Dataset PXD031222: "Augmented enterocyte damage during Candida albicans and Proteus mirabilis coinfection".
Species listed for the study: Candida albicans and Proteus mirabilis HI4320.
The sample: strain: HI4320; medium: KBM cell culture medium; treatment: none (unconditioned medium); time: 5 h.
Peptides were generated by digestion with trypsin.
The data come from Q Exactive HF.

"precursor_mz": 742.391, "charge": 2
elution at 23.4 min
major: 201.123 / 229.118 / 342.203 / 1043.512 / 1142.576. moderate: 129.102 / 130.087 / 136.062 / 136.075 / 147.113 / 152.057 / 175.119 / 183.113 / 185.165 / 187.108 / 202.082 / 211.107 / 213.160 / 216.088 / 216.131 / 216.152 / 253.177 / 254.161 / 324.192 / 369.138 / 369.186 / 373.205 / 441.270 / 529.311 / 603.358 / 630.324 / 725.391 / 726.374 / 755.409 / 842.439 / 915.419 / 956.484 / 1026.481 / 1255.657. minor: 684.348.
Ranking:
  EVIVSNSPERPEK (confident)
PTMs: none
Chemical formula: C63H106N18O23
Matched intensity: 73%
Bond coverage: 9 of 12
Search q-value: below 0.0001
Source protein: Restriction endonuclease (PMI3141, B4F0V4)
Residues: 376-388
Observed mass: 1482.767 Da
Stretches of unproven order: E1-V2, P8-E9, P11-E12
Fragment assignments:
mz,ion
129.102,y(1)-H2O
130.087,y(1)-NH3
147.113,y(1)
185.165,internal VI-CO
187.108,internal VS
201.123,a(2)
202.082,internal SN
211.107,b(2)-H2O
213.160,internal VI
229.118,b(2)
254.161,internal RP
324.192,b(3)-H2O
342.203,b(3)
373.205,y(3)
441.270,b(4)
529.311,y(4)
755.409,y(6)
842.439,y(7)
956.484,y(8)
1026.481,y(9)-NH3
1043.512,y(9)
1142.576,y(10)
1255.657,y(11)